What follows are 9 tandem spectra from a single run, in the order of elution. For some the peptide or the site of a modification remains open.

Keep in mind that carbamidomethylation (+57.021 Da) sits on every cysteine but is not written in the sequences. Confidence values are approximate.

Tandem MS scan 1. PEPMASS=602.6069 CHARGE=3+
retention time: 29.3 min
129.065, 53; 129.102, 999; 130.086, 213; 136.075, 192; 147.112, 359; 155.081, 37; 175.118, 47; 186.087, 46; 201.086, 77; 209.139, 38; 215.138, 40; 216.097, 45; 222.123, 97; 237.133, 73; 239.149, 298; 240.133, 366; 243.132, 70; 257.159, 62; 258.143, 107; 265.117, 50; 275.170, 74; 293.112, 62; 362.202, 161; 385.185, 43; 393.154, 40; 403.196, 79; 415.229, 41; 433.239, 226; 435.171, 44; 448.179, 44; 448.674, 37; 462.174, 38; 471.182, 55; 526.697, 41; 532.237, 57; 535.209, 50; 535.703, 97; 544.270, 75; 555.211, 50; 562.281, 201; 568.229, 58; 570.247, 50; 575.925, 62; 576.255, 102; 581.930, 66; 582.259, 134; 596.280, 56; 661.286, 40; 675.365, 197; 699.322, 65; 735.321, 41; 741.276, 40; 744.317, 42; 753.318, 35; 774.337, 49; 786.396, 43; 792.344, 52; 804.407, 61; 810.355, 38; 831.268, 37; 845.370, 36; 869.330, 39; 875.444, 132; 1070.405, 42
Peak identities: none
Proposed peptide: unknown

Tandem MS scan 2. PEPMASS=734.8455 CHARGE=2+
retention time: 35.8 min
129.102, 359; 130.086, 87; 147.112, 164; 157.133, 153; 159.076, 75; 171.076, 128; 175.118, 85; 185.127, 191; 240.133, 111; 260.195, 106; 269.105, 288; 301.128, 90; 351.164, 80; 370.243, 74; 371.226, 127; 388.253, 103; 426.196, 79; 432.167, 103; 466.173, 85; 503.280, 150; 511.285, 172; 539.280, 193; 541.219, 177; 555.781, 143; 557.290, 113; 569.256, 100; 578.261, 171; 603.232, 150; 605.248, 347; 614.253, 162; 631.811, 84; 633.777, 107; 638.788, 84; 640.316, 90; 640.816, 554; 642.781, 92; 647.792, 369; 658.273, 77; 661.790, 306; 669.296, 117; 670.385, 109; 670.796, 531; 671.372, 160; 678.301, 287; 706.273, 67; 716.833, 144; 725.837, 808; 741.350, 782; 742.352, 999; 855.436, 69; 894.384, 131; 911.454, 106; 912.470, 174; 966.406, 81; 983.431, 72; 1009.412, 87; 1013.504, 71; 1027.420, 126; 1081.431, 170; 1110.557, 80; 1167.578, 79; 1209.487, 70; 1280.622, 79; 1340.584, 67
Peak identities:
129.10  y1-H2O
130.09  y1-NH3
147.11  y1
157.13  a2
185.13  b2
260.20  y2
370.24  y3-H2O
371.23  y3-NH3
388.25  y3
503.28  y4
539.28  b5-H2O
541.22  b9^2+
557.29  b5
569.26  y9-H2O^2+
578.26  y9^2+
605.25  b10^2+
633.78  y10-H2O^2+
642.78  y10^2+
661.79  b11^2+
669.30  b6-NH3
678.30  y11^2+
725.84  precursor-H2O^2+
894.38  y7-H2O
966.41  b8
1009.41  y8-H2O
1027.42  y8
1081.43  b9
1209.49  b10
Proposed peptide: IAEKDEEIDQLK + a potassium ion in place of a proton (+37.956 Da) (site open)
Match probability: 90%

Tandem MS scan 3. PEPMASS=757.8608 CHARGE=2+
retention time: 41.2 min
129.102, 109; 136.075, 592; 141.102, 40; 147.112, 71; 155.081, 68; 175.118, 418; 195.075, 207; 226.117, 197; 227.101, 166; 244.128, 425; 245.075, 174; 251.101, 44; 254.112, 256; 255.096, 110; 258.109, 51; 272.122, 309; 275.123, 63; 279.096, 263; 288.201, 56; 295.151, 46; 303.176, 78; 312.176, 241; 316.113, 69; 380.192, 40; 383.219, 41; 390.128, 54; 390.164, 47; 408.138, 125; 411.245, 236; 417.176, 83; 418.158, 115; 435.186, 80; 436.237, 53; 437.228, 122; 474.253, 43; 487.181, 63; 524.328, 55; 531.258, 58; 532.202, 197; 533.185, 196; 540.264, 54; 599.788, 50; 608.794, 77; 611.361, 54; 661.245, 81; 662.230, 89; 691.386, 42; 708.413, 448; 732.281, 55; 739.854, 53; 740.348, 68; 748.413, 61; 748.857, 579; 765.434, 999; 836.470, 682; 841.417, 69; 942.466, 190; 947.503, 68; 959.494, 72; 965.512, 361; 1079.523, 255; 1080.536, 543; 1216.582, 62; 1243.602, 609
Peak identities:
136.08  immonium Y
155.08  int. GP
175.12  y1
226.12  int. AGP
244.13  a2
245.08  int. DE
251.10  int. YD-CO
254.11  b2-H2O
255.10  b2-NH3
258.11  int. EAG
272.12  b2
279.10  int. YD
295.15  y2-NH3
312.18  y2
316.11  int. DEA
383.22  y7^2+
390.13  int. YDE-H2O
408.14  int. YDE
411.25  y3
417.18  b3-H2O
418.16  b3-NH3
435.19  b3
474.25  y9-H2O^2+
524.33  y4
532.20  b4-H2O
533.19  b4-NH3
611.36  y5
661.25  b5-H2O
662.23  b5-NH3
691.39  y6-NH3
708.41  y6
732.28  b6-H2O
748.41  y7-NH3
748.86  precursor-H2O^2+
765.43  y7
836.47  y8
947.50  y9-H2O
965.51  y9
1080.54  y10
1243.60  y11
Proposed peptide: QE[+14.0157]YDEAGPSIVHR
Match probability: 90%
Mods: methylation on E2

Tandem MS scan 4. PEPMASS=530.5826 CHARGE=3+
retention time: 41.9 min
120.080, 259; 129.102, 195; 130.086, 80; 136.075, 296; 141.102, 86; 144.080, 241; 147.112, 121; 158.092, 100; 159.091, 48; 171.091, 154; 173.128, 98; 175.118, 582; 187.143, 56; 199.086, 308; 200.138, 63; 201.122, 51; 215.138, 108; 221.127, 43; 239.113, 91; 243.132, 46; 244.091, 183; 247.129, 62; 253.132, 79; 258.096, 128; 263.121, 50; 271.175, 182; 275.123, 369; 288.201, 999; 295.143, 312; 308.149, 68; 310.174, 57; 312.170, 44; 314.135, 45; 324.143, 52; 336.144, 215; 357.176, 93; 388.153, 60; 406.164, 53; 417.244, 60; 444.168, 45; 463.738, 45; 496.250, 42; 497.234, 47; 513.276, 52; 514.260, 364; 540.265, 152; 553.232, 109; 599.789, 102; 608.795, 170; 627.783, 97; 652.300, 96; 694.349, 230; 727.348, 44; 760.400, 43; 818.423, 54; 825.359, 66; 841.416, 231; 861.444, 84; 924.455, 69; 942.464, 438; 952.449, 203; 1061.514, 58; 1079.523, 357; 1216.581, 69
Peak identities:
120.08  immonium F
129.10  y1-H2O
130.09  y1-NH3
136.08  immonium Y
147.11  y1
247.13  a2
275.12  b2
310.17  y2
388.15  b3-H2O
406.16  b3
553.23  b4
652.30  b5
825.36  y6
Proposed peptide: HHMFVLEQEEYK
Match probability: 95%
Mods: none; Specificity: one end was not made by the enzyme

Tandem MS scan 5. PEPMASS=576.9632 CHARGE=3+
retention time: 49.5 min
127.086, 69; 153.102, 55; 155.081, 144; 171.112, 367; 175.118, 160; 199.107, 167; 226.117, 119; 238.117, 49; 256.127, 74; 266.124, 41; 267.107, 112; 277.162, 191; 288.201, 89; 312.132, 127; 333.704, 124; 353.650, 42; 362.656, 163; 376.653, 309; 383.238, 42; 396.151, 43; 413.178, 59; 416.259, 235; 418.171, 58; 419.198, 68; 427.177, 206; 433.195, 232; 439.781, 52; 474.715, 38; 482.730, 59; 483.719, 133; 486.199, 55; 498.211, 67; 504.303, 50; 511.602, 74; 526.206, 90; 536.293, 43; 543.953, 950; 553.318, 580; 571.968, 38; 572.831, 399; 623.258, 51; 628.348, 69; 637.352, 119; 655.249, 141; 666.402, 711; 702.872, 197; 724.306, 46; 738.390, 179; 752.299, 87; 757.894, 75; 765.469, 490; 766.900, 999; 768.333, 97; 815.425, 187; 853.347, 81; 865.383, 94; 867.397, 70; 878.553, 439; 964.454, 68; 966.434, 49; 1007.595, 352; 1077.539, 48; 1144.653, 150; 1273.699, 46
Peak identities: none
Proposed peptide: unassigned

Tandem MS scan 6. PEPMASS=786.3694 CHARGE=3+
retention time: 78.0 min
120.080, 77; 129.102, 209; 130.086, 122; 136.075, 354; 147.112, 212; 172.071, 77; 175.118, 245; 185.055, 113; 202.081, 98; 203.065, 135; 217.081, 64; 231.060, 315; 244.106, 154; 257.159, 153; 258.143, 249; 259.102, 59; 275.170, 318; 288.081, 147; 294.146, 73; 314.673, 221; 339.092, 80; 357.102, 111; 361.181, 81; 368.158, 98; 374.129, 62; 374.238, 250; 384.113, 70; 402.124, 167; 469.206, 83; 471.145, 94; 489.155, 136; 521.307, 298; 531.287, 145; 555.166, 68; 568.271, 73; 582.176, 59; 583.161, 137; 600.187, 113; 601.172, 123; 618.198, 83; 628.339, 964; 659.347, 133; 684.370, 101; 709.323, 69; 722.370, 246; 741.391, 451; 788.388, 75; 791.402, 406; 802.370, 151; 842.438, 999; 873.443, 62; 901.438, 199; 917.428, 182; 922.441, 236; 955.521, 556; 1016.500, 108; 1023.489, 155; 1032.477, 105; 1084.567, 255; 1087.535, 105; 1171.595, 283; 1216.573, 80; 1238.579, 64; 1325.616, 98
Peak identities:
136.08  immonium Y
175.12  y1
202.08  int. SGG
314.67  y6^2+
361.18  y3
531.29  y5
628.34  y6
709.32  b14-H2O^2+
791.40  y7
802.37  b7
873.44  a8
901.44  b8
922.44  y8
1023.49  y9
1032.48  b9
1238.58  y12
1325.62  y13
Proposed peptide: KDLYAN[-17.0265]NVMSGGTTMYPGIADR
Match probability: 35%
Could also be: KDLYANN[-17.0265]VMSGGTTMYPGIADR (prob. 35%)

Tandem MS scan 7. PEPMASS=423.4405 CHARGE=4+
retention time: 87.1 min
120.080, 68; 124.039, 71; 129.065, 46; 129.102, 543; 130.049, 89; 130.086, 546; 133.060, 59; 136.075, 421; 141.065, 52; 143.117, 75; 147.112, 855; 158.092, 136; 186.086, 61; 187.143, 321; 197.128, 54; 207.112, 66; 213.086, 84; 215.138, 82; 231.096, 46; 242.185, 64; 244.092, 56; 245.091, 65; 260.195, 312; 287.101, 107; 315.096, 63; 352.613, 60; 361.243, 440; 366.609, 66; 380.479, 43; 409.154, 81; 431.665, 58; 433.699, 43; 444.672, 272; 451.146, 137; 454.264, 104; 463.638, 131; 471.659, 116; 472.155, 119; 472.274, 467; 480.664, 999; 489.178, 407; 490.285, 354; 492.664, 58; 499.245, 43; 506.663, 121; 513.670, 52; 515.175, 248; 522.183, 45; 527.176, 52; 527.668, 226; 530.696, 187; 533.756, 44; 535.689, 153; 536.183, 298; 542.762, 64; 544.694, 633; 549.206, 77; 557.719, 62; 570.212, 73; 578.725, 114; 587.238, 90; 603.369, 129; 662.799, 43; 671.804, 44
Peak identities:
129.10  y1-H2O
130.09  y1-NH3
136.08  immonium Y
147.11  y1
158.09  a2
186.09  b2
242.19  y2-H2O
260.20  y2
361.24  y3
433.70  y7-H2O^2+
472.27  y4-H2O
490.29  y4
499.25  y8^2+
533.76  y9-H2O^2+
542.76  y9^2+
603.37  y5
662.80  y11-H2O^2+
671.80  y11^2+
Proposed peptide: NAYEESLDQLETLK plus a calcium ion in place of two protons (+37.947 Da), site not determined
Match probability: 90%

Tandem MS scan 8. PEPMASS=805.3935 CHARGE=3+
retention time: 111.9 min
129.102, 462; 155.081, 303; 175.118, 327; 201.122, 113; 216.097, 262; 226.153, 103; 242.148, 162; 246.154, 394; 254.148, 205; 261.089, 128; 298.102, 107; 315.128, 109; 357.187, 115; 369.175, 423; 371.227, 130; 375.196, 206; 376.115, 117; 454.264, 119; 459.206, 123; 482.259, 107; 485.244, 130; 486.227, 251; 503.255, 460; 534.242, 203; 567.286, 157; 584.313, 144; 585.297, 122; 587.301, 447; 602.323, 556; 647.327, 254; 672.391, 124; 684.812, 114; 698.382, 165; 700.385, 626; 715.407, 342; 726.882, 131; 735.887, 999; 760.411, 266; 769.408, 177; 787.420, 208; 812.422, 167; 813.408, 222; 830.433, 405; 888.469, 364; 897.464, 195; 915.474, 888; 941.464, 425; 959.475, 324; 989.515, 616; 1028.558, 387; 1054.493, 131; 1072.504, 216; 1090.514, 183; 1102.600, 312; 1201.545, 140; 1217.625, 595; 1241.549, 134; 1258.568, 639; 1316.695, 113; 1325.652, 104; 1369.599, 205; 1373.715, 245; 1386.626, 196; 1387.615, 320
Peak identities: none
Proposed peptide: unassigned

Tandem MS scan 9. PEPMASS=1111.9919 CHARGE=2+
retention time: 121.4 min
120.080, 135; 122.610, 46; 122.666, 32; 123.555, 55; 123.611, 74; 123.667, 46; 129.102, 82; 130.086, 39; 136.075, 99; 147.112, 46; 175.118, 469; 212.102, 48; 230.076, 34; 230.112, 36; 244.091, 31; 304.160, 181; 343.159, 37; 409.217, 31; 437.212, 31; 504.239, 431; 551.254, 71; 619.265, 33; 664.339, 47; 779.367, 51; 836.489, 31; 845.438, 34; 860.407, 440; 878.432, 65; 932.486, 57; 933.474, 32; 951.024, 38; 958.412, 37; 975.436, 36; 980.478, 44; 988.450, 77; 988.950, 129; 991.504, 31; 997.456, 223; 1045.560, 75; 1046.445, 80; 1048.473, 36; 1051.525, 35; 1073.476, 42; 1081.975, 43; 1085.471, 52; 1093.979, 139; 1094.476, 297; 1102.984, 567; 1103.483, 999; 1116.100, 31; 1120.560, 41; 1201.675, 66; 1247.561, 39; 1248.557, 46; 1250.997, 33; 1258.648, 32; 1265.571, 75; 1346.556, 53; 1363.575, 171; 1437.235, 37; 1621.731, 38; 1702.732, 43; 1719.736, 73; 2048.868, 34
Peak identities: none
Proposed peptide: no peptide assigned

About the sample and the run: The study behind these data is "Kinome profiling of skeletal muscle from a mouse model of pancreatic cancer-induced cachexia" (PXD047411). Sample organism: Mus musculus. Conditions of this sample: strain: C57BL/6J; material: quadriceps muscle; extract: multiplexed kinase inhibitor bead enrichment. The proteins had been digested by trypsin. Fragmentation: HCD; instrument: Q Exactive HF.